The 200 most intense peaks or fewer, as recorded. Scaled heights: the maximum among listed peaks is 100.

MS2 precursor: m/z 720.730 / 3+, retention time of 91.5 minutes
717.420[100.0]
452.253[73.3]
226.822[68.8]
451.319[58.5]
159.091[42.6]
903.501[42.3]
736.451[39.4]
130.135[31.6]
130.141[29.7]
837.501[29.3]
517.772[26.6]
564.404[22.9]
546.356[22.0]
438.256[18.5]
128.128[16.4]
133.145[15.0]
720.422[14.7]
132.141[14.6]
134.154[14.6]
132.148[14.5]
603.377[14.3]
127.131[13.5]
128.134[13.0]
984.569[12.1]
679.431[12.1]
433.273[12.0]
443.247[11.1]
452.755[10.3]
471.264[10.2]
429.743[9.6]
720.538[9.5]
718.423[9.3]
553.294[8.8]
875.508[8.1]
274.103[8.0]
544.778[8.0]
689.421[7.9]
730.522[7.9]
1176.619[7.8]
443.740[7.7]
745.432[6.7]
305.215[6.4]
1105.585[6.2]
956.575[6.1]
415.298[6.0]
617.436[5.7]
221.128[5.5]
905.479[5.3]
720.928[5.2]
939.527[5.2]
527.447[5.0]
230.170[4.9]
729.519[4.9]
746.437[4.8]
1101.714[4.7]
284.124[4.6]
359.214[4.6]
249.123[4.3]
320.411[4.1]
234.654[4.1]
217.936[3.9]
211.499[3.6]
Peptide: [TMTpro]-GAIGNWMAAFTGDIK[TMTpro]
Confidence: very high, 99%
Modifications: a TMTpro tag on the N-terminus and a TMTpro tag on K15
Elemental formula: C86[13C]14H156N20[15N]4O26S
Bonds covered: 12 of 14
Protein: Uncharacterized protein (Bd3355, Q6MI24)
Protein positions: 526-540
Precursor neutral mass: 2159.168 Da
Order not shown by the fragments: G1-A2, M7-A8
Peak annotations: reporter ion = 127.131, reporter ion = 128.128, reporter ion = 128.134, reporter ion = 130.135, reporter ion = 130.141, reporter ion = 132.141, reporter ion = 132.148, reporter ion = 133.145, reporter ion = 134.154, imm. W = 159.091, FT-CO internal = 221.128, FT internal = 249.123, TGD internal = 274.103, cleaved tag = 305.215, b2 = 433.273, y1 = 451.319, b3 = 546.356, y2 = 564.404, b4 = 603.377, y3 = 679.431, a5 = 689.421, b5 = 717.420, b5 13C = 718.423, y4 = 736.451, y5 = 837.501, a6 = 875.508, b6 = 903.501, y6 = 984.569, b8 = 1105.585, b9 = 1176.619

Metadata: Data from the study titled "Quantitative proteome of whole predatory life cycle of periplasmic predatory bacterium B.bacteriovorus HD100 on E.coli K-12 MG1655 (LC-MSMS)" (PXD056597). The sample was obtained from Bdellovibrio bacteriovorus HD100. Sample conditions: strain: HD100 and K-12 MG1655; material: cell pellet; genotype: wild type; medium: Ca/HEPES buffer. Digest: trypsin. Data were collected on Orbitrap Fusion Lumos.